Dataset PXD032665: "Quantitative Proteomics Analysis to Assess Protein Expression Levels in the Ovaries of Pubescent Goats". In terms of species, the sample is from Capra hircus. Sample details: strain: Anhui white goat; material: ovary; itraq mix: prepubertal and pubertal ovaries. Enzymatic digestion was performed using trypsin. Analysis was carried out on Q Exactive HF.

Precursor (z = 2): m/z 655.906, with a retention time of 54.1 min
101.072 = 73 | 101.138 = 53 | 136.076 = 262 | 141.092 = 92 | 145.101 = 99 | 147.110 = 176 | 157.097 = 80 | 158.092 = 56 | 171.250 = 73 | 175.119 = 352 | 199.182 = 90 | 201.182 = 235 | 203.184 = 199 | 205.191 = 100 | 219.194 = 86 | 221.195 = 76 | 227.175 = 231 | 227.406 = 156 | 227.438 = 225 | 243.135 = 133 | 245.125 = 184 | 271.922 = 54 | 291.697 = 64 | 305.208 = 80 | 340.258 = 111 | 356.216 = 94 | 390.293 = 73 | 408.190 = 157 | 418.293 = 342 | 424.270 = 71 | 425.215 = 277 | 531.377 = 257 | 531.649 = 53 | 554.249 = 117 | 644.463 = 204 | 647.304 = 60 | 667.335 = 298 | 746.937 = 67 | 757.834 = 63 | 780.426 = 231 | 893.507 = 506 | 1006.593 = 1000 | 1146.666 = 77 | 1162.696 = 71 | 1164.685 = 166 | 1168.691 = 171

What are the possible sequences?
[iTRAQ8plex]-LLILEYSR
Estimated confidence: 90%

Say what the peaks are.
immonium Y 136.08 | y_1-NH3 158.09 | y_1 175.12 | int. LI-CO 199.18 | int. LI 227.18 | int. LE 243.14 | y_2-NH3 245.13 | int. LIL 340.26 | int. ILE 356.22 | y_3-NH3 408.19 | b_1 418.29 | y_3 425.22 | b_2 531.38 | y_4 554.25 | b_3 644.46 | y_5 667.34 | y_6 780.43 | y_7 893.51

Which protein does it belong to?
Nardilysin (A0A8C2P8F1), residues 844 to 851 (not unique: other genes encoding it, 6).

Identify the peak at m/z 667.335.
What appears at m/z 667.335 is y_5, namely the last 5 residues (LEYSR), charge 1+.